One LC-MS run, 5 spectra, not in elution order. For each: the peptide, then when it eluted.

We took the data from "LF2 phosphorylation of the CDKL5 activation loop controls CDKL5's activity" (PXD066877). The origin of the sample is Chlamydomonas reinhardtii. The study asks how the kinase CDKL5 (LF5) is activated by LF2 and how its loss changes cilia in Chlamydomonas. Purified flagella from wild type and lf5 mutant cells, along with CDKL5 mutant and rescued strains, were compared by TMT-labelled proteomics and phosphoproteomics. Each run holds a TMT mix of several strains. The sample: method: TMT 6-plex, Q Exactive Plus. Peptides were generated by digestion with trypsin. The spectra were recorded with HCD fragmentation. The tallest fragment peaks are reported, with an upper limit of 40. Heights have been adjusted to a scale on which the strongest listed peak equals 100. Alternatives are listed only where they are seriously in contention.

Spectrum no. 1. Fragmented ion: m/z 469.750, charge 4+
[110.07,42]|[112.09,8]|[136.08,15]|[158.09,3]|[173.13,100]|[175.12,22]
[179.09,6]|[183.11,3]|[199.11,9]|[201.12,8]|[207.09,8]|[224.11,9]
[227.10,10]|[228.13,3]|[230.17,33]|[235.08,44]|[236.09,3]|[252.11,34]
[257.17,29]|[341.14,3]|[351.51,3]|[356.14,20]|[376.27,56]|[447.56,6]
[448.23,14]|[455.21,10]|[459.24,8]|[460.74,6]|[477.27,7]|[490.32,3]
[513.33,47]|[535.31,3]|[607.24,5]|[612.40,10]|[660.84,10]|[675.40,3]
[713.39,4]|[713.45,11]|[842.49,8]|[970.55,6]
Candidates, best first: {"SINHPEEVQETVHK(+229.16)": 0.99}
Fragment matches:
y1: 376.27
y2: 513.33
y2²⁺: 257.17
y3: 612.40
y4: 713.45
y5: 842.49
y6: 970.55
y7²⁺: 535.31
b2: 201.12
y6-NH3²⁺: 477.27
b2-H2O: 183.11
a2: 173.13
int. PE-CO: 199.11
int. NH-CO: 224.11
int. PE: 227.10
int. IN: 228.13
int. NH: 252.11
int. PEE: 356.14
int. PEEV: 455.21
imm. H: 110.07
intact tag: 230.17
Retention time: 151.5 min

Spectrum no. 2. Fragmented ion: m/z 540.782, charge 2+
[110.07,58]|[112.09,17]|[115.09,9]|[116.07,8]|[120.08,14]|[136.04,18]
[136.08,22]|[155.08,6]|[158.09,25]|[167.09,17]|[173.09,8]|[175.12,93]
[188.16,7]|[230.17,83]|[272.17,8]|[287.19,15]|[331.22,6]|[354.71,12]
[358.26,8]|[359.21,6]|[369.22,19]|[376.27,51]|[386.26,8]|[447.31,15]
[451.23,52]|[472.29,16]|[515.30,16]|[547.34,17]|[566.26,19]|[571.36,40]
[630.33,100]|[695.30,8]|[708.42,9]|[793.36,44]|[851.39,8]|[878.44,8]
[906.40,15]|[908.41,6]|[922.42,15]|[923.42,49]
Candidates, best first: {"(+229.16)-GVEDM(+31.99)LR": 0.90}
Fragment matches:
y1: 175.12
y3: 451.23
y4: 566.26
y5: 695.30
b1: 287.19
b2: 386.26
b3: 515.30
b4: 630.33
b5: 793.36
y1-NH3: 158.09
a2: 358.26
imm. R-NH3: 112.09
intact tag: 230.17
Retention time: 175.8 min

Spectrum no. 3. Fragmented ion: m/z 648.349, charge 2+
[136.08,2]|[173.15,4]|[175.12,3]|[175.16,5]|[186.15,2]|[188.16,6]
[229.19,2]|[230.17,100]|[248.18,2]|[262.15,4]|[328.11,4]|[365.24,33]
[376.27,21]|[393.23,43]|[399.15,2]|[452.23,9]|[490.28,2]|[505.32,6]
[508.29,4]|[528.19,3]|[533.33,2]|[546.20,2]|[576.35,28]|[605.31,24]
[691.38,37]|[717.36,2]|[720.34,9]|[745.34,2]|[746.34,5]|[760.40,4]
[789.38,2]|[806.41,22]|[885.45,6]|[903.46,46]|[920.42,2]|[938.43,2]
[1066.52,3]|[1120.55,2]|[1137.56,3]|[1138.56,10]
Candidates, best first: {"(+229.16)-YPN(+0.98)DAEK(+229.16)": 0.99}
Fragment matches:
y1: 376.27
y2: 505.32
y3: 576.35
y4: 691.38
y5: 806.41
y6: 903.46
y6²⁺: 452.23
b1: 393.23
b2: 490.28
b3: 605.31
b4: 720.34
b6: 920.42
y5-NH3: 789.38
y6-H2O: 885.45
a1: 365.24
int. PN(+0.98)D: 328.11
int. PN(+0.98)DA: 399.15
int. PN(+0.98)DAE: 528.19
imm. Y: 136.08
intact tag: 230.17
Retention time: 176.6 min

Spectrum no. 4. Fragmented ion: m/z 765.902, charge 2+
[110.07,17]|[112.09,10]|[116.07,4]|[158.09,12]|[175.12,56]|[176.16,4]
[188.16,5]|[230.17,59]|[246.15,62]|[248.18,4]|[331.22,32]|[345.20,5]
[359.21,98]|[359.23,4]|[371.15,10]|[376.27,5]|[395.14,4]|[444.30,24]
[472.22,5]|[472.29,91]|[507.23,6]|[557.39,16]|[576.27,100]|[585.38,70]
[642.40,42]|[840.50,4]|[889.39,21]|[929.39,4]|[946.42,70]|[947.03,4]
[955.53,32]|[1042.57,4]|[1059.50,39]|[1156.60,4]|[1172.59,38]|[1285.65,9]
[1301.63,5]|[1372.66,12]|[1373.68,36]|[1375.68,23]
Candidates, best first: {"(+229.16)-ELIGPTDSNQ(+0.98)AR": 0.98}
Fragment matches:
y1: 175.12
y2: 246.15
y5: 576.27
y8: 889.39
y9: 946.42
y10: 1059.50
y11: 1172.59
b1: 359.21
b2: 472.29
b3: 585.38
b4: 642.40
b6: 840.50
b7: 955.53
b8: 1042.57
b9: 1156.60
b10: 1285.65
y1-NH3: 158.09
y4-NH3: 472.22
y9-NH3: 929.39
a1: 331.22
a2: 444.30
a3: 557.39
int. GPTD: 371.15
imm. R-NH3: 112.09
intact tag: 230.17
Retention time: 194.0 min

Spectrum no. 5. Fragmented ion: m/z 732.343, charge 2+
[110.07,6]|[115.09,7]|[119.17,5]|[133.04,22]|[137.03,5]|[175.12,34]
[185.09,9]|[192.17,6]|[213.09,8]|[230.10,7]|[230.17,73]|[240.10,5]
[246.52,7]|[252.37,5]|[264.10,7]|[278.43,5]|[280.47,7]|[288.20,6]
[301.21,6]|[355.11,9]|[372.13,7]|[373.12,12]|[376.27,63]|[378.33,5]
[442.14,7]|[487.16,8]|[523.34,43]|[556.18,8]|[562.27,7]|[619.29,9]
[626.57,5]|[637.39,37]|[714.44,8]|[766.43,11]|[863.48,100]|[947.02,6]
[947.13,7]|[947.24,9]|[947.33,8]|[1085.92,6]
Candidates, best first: {"DPC(+57.02)NNPENFK(+229.16)": 0.99}
Fragment matches:
y1: 376.27
y2: 523.34
y3: 637.39
y4: 766.43
y5: 863.48
b2: 213.09
b3: 373.12
b4: 487.16
b3-H2O: 355.11
a2: 185.09
int. PC(+57.02)N: 372.13
imm. C(cam): 133.04
intact tag: 230.17
Retention time: 183.4 min